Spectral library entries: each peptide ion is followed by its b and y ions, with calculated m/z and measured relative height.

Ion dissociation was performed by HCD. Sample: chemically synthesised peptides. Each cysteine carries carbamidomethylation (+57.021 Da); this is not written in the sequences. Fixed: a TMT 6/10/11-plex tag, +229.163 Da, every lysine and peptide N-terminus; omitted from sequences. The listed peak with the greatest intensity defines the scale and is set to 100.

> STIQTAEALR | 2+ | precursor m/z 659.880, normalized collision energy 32
175.119[5.0%] <y1>
317.202[2.0%] <b1>
359.240[3.0%] <y3>
418.250[1.0%] <b2>
531.334[1.0%] <b3>
659.393[2.0%] <b4>
660.367[100.0%] <y6>
760.440[1.0%] <b5>
788.426[1.0%] <y7>
831.477[1.0%] <b6>
960.520[3.0%] <b7>
1002.558[1.0%] <y9>
1031.557[2.0%] <b8>
1144.641[1.0%] <b9>

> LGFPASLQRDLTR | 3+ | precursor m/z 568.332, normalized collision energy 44
175.119[53.0%] <y1>
276.167[7.0%] <y2>
330.693[1.0%] <y5²⁺>
343.254[19.0%] <b1>
389.251[38.0%] <y3>
400.276[55.0%] <b2>
494.780[2.0%] <y8²⁺>
504.278[14.0%] <y4>
547.344[100.0%] <b3>
578.825[7.0%] <y10²⁺>
652.359[1.0%] <y11²⁺>
657.872[6.0%] <b10²⁺>
680.870[4.0%] <y12²⁺>
715.434[13.0%] <b5>
788.437[1.0%] <y6>
802.466[11.0%] <b6>
915.550[1.0%] <b7>
988.553[1.0%] <y8>
1059.591[2.0%] <y9>
1156.643[4.0%] <y10>

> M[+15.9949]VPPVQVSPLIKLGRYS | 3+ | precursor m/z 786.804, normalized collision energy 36
377.206[35.7%] <b1>
476.274[53.6%] <b2>
482.236[7.1%] <y4>
595.320[7.1%] <y5>
638.403[39.3%] <y9²⁺>
681.919[25.0%] <y10²⁺>
731.453[14.3%] <y11²⁺>
769.448[28.6%] <b5>
795.482[10.7%] <y12²⁺>
845.017[3.6%] <y13²⁺>
893.543[21.4%] <y14²⁺>
897.507[10.7%] <b6>
942.069[100.0%] <y15²⁺>
952.578[10.7%] <y6>
991.604[10.7%] <y16²⁺>
1065.662[7.1%] <y7>
1178.746[3.6%] <y8>
1275.799[28.6%] <y9>
1362.831[17.9%] <y10>
1461.899[3.6%] <y11>

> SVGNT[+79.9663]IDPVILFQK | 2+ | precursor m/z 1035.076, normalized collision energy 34
317.202[26.0%] <b1>
376.276[55.0%] <y1>
416.271[31.0%] <b2>
473.292[14.0%] <b3>
504.334[32.0%] <y2>
587.335[33.0%] <b4>
651.403[41.0%] <y3>
764.487[33.0%] <y4>
877.571[17.0%] <y5>
996.460[28.0%] <b7>
1073.692[100.0%] <y7>
1188.719[15.0%] <y8>
1301.803[13.0%] <y9>
1596.860[4.0%] <y11>